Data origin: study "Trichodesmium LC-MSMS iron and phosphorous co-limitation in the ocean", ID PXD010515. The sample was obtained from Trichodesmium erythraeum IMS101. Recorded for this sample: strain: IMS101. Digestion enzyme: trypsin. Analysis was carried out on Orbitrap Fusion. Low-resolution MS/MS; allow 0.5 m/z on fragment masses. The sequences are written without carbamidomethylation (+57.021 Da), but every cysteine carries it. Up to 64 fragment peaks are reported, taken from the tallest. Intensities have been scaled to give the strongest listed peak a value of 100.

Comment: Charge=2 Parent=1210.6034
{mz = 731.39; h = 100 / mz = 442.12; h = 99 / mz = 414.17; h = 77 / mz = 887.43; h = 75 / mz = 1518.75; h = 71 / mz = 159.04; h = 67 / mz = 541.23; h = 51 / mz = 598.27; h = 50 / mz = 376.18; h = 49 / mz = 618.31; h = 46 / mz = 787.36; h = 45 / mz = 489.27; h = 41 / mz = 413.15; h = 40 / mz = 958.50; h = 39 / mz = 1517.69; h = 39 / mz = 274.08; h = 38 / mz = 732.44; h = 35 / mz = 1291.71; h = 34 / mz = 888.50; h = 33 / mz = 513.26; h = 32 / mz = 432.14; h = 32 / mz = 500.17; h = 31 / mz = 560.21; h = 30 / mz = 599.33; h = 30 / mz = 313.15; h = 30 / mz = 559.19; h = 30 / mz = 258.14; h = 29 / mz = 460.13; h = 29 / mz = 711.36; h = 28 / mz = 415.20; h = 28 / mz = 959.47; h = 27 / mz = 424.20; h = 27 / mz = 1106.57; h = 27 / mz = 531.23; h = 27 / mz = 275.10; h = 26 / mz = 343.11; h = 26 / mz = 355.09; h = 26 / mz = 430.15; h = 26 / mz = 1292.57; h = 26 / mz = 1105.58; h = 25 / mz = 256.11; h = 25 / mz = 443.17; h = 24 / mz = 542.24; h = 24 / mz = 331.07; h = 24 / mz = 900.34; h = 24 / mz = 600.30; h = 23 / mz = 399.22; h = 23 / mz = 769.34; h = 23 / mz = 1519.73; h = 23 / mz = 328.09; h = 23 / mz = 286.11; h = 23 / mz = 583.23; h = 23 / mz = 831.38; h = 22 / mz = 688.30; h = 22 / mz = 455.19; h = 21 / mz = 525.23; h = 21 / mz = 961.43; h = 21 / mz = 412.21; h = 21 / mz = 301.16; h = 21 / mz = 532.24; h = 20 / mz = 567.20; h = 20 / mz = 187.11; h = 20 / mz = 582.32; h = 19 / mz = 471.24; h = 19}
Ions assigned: 275.10 (y2 +QK), 376.18 (y3 +T), 489.27 (y4 +L), 618.31 (y5 +E), 731.39 (y6 +L), 887.43 (y8 +GV), 958.50 (y9 +A), 1105.58 (y10 +F), 1291.71 (y12 +GE), 1517.69 (y14 +PE), 187.11 (b2 +EG), 274.08 (b3 +S), 460.13 (b4 +W), 559.19 (b5 +V), 258.14 (y2-NH3), 471.24 (y4-H2O), 256.11 (b3-H2O), 442.12 (b4-H2O), 541.23 (b5-H2O), 598.27 (b6-H2O), 432.14 (a4), 531.23 (a5), 711.36 (b7-H2O or y13++), 443.17 (b4-H2O isotope), 542.24 (b5-H2O isotope), 732.44 (y6 isotope), 888.50 (y8 isotope), 959.47 (y9 isotope), 1292.57 (y12 isotope)
Best candidate: EGSWVGLSSPEGEFAGVLELTQK (confidence 0.99)
Mods: none | Formula: C108H166N26O37 | Explained intensity: 52% | Protein's organism: Trichodesmium erythraeum | Neutral mass: 2419.192 Da | Order taken from the database: E1-G2, G6-S9, P10-E11, G12-E13, G16-V17, Q22-K23